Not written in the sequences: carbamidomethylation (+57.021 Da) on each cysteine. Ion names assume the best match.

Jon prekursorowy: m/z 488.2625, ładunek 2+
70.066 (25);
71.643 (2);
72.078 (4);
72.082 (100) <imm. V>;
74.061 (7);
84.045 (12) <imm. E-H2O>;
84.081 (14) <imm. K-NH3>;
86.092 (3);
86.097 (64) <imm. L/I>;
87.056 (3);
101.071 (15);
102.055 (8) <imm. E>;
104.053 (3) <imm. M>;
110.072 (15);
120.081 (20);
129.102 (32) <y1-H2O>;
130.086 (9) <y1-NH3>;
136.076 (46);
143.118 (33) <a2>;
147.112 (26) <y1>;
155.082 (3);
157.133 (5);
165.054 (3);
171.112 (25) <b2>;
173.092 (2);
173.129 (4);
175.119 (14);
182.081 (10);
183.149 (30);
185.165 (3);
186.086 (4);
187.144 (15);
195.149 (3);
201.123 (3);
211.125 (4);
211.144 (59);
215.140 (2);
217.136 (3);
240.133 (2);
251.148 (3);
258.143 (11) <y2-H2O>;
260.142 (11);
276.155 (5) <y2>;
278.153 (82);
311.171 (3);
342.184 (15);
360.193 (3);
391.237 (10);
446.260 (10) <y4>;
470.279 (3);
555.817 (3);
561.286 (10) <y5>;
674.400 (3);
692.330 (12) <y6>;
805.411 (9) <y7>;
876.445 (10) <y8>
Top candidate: VALMDGLEK (prob. 99%)
PTMs: none | Monoisotopic mass: 974.5107 Da | Error: -0.2 ppm | Cleavages seen: 7 of 8 | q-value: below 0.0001 | Protein: Penicillin-binding protein 1A (pbpY, A0A0H3C958) | Taxon: Caulobacter vibrioides | Precursor neutral mass: 974.510 Da

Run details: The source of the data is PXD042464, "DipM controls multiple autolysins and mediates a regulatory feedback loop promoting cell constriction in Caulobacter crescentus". Taxonomy: Caulobacter vibrioides. Conditions of this sample: strain: NA1000 derivative; material: cells; extract: anti-FLAG co-immunoprecipitation after formaldehyde crosslinking. Digestion: trypsin. MS2 spectra: HCD, acquired on Q Exactive Plus.